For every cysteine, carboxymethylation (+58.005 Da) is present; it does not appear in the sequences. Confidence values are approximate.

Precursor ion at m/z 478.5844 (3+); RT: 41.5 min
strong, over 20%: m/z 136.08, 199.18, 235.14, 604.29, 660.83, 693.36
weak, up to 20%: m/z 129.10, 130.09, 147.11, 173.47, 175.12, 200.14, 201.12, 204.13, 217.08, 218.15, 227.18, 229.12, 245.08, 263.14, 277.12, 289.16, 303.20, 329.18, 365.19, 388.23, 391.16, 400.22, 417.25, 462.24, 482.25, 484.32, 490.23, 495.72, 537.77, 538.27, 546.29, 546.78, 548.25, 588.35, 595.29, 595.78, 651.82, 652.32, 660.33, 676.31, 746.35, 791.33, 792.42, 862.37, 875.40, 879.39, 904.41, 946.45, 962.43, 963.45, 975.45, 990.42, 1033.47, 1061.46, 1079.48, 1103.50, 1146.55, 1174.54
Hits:
  LLDEFRQDAQAK [99%]
Elemental formula: C62H100N18O21
Matched intensity: 53%
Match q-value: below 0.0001
Observed mass: 1432.731 Da
Residues the ladder does not order: F5-R6, Q7-D8, A9-Q10
What each peak is: 147.11 y1 | 218.15 y2 | 417.25 y4 | 660.33 y6 | 482.25 y8^2+ | 546.78 y9^2+ | 604.29 y10^2+ | 660.83 y11^2+ | 227.18 b2 | 129.10 y1-18 | 130.09 y1-17 | 200.14 y2-18 | 201.12 y2-17 | 329.18 y3-17 | 400.22 y4-17 | 537.77 y9-18^2+ | 538.27 y9-17^2+ | 595.29 y10-18^2+ | 595.78 y10-17^2+ | 651.82 y11-18^2+ | 652.32 y11-17^2+ | 199.18 a2 | 217.08 int DE-28 | 229.12 int LD | 245.08 int DE | 277.12 int EF

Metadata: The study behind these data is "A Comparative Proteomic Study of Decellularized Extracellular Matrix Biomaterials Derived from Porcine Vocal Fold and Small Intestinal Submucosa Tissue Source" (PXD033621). The analysed material came from Sus scrofa. Proteins were cut into peptides with trypsin. MS/MS acquired on Orbitrap Fusion.